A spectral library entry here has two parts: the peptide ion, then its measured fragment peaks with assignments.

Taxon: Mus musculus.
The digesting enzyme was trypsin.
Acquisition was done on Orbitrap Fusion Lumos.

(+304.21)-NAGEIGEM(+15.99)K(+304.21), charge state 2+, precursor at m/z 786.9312
(110.071, 0.10); (230.170, 0.29); (233.180, 0.11); (276.215, 0.07); (305.214, 0.26) = whole tag; (348.256, 0.07); (376.287, 0.07); (388.288, 0.10); (391.262, 0.09) = a1; (419.257, 0.32) = b1
(451.319, 0.26) = y1; (462.299, 0.07) = a2; (490.294, 0.18) = b2; (534.356, 0.24) = y2-CH4SO; (547.314, 0.12) = b3; (636.261, 0.09); (648.363, 0.15) = a4; (663.398, 0.07) = y3-CH4SO; (676.357, 0.60) = b4; (720.420, 0.30) = y4-CH4SO
(761.446, 0.12) = a5; (784.418, 0.12) = y4; (789.441, 0.31) = b5; (833.504, 0.18) = y5-CH4SO; (846.462, 0.14) = b6; (947.510, 0.08) = a7; (975.504, 0.28) = b7; (1019.566, 0.14) = y7-CH4SO; (1058.542, 0.10) = b8-CH4SO; (1090.605, 0.14) = y8-CH4SO
(1108.612, 0.08); (1204.647, 0.07); (1279.691, 0.09); (1335.711, 0.07); (1347.717, 0.17); (1348.718, 0.39); (1412.717, 0.11); (1415.727, 0.07); (1422.818, 0.07); (1508.855, 1.00)
Conf.: 99%

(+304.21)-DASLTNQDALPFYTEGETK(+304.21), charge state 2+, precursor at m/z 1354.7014
(230.170, 0.32); (245.128, 0.08) = int PF; (305.214, 0.20) = whole tag; (388.287, 0.07); (408.190, 0.08) = int PFY; (420.241, 0.63) = b1; (451.319, 0.41) = y1; (491.278, 0.25) = b2; (550.315, 0.09) = a3; (552.367, 0.49) = y2
(560.299, 0.07) = b3-H2O; (578.310, 0.53) = b3; (663.399, 0.17) = y3-H2O; (673.382, 0.10) = b4-H2O; (681.409, 0.10) = y3; (691.393, 0.42) = b4; (738.431, 0.58) = y4; (774.433, 0.12) = b5-H2O; (792.441, 0.30) = b5; (867.474, 0.23) = y5
(906.485, 0.27) = b6; (923.513, 0.07); (968.521, 0.35) = y6; (1034.541, 0.22) = b7; (1131.581, 0.22) = y7; (1146.543, 0.07); (1149.570, 0.70) = b8; (1192.611, 0.08) = a9; (1202.588, 0.10) = b9-H2O; (1219.592, 0.10)
(1220.602, 0.73) = b9; (1278.652, 0.07) = y8; (1305.696, 0.13) = a10; (1315.681, 0.07) = b10-H2O; (1333.690, 0.47) = b10; (1357.695, 0.12) = y9-H2O; (1375.705, 1.00) = y9; (1488.784, 0.07) = y10; (1489.791, 0.15); (1560.825, 0.11)
Conf.: 99%

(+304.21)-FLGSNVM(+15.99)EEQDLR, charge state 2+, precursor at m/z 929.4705
(158.092, 0.02) = y1-NH3; (175.119, 0.19) = y1; (230.170, 0.04); (271.176, 0.05) = y2-NH3; (288.203, 1.00) = y2; (305.214, 0.05) = whole tag; (344.109, 0.02); (397.109, 0.02); (403.229, 0.03) = y3; (415.120, 0.03)
(420.241, 0.02); (424.288, 0.04) = a1; (451.319, 0.03); (452.282, 0.08) = b1; (500.209, 0.02); (516.313, 0.13); (528.203, 0.02); (531.288, 0.03) = y4; (565.366, 0.03) = b2; (625.219, 0.02)
(643.230, 0.06); (660.330, 0.03) = y5; (709.418, 0.02) = b4; (728.316, 0.02); (823.461, 0.03) = b5; (850.451, 0.08); (870.391, 0.02); (894.532, 0.02); (897.469, 0.02) = prec-CH4SO^2; (912.402, 0.19)
(1229.572, 0.02) = y11-CH4SO; (1230.574, 0.05); (1343.659, 0.05); (1507.737, 0.03); (1565.768, 0.02); (1579.789, 0.02); (1633.791, 0.05); (1641.789, 0.03); (1708.898, 0.03); (1794.933, 0.21)
Conf.: 99%